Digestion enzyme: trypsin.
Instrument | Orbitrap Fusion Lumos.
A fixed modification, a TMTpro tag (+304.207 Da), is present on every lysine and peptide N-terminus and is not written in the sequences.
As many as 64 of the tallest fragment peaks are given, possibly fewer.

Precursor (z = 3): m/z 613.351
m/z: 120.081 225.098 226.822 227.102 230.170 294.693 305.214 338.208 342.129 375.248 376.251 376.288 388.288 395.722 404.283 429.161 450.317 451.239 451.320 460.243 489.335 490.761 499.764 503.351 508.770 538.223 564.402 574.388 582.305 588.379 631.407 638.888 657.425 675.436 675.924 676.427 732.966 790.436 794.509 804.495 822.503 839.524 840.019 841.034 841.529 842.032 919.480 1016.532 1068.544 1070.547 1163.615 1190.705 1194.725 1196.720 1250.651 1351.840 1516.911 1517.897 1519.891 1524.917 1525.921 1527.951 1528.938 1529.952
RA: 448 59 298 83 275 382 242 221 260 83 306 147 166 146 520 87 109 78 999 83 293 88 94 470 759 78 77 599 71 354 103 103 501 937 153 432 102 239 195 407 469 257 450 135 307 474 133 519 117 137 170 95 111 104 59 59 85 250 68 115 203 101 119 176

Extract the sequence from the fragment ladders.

The 3+ precursor at m/z 613.351 corresponds to a neutral mass of 1837.031 Da.

From the C-terminus, the y series, with water plus one proton (19.018) as its origin:
y1 451.320: +432.302 = K(+304.21)
y2 588.379: +137.059 = H
y4 790.436: +202.057 = possibly D + S
y5 919.480: +129.044 = E
y6 1016.532: +97.052 = P
What is left from the last y ion to MH+: 821.51 = an unread stretch

b ions: N-terminus first, starting mass one proton (1.007):
b1 404.283: +403.276 = V with the terminal +304.21
b2 503.351: +99.068 = V
b3 574.388: +71.037 = A
b4 675.436: +101.048 = T
b5 822.503: +147.067 = F
b(n) 1163.615: +341.112 = an unread stretch
b(n) 1250.651: +87.036 = S
Going from the last b ion to the whole peptide (MH+ minus water): 569.38 = possibly H + K(+304.21)

Between the cleavages of b 1163.615 and y 790.436, by the precursor mass: 115.01 = D

Peptide match VVATFPEDSHK; calc. mass 1837.023 Da.

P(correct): 0.90
Annotation: y1 (451.32), y2 (588.38), y2++ (294.69), y3++ (338.21), y4 (790.44), y4++ (395.72), y5 (919.48), y5++ (460.24), y6 (1016.53), y6++ (508.77), y7++ (582.31), b1 (404.28), b2 (503.35), b3 (574.39), b4 (675.44), b5 (822.50), b8 (1163.62), b9 (1250.65), y5-H2O++ (451.24), y6-H2O++ (499.76), b4-H2O (657.43), b5-H2O (804.50), a1 (376.29), a5 (794.51), internal SH (225.10), internal PE (227.10), internal PED (342.13), internal PEDS (429.16), Imm-F (120.08), cleaved tag (305.21)